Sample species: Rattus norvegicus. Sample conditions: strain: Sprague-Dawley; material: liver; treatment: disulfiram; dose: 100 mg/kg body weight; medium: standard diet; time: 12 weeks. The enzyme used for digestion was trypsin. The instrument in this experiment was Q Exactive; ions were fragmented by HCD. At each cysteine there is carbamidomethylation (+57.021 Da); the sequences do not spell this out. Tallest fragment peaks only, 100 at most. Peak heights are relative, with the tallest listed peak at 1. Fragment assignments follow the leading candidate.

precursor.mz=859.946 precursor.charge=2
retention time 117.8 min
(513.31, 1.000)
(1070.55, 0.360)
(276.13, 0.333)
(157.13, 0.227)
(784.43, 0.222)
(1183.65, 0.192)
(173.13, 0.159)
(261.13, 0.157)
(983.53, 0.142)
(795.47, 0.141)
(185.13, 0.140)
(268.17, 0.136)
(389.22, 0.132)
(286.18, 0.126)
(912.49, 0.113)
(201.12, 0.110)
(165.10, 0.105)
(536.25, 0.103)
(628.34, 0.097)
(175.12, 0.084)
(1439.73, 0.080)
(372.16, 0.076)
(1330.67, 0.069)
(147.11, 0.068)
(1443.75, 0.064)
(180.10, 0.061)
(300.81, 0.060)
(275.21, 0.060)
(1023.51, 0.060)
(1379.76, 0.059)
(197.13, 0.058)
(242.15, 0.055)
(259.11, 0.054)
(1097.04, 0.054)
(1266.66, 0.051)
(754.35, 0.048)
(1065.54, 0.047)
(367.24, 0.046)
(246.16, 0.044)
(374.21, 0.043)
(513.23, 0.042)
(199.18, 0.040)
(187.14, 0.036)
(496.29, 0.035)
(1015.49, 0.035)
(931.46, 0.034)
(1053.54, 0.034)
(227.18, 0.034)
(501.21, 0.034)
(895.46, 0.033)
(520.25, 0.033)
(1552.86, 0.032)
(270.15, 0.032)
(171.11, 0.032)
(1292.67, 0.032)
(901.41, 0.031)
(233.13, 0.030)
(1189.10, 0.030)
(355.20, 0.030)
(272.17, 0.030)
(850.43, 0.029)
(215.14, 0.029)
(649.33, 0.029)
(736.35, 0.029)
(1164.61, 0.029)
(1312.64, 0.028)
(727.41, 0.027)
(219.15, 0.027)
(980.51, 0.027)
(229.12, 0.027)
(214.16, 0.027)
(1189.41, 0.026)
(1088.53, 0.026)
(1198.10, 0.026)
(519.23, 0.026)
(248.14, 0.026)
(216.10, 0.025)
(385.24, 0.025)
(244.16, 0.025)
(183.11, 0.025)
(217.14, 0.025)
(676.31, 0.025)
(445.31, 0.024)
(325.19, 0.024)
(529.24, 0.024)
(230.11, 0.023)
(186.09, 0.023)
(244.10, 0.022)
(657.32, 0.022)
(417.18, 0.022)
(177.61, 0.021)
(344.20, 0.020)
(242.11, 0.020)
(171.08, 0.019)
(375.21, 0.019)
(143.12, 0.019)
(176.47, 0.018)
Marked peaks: y1 = 175.12; y2 = 246.16; y5 = 513.31; y6 = 628.34; y7 = 727.41; y8 = 784.43; y9 = 912.49; y10 = 983.53; y11 = 1070.55; y12 = 1183.65; y13 = 1330.67; y14 = 1443.75; b2 = 276.13; b3 = 389.22; b4 = 536.25; b5 = 649.33; y5-NH3 = 496.29; y9-NH3 = 895.46; y11-NH3 = 1053.54; y13-H2O = 1312.64; y13-NH3++ = 657.32; y14-CH4SO = 1379.76; b2-NH3 = 259.11; b4-NH3 = 519.23; a2 = 248.14; GL-CO internal = 143.12; LA-CO internal = 157.13; GL internal = 171.11; LS-CO internal = 173.13; LS-H2O internal = 183.11; LA internal = 185.13; QG internal = 186.09; LS internal = 201.12; QL-CO internal = 214.16; LM(+15.99)-CO internal = 233.13; QL internal = 242.15; LM(+15.99) internal = 261.13; PGL internal = 268.17; LM(+15.99)L internal = 374.21
Putative IDs: {"FQLM(+15.99)LSAQGVDPGLAR": "99%"}
Calculated monoisotopic mass: 1717.8821 Da
Intensity explained: 66%
Backbone bonds with an ion: 12 of 15
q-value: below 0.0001
From protein: Thymidine phosphorylase (Tymp, Q5FVR2)
Residues: 336-351
Taxon: Rattus norvegicus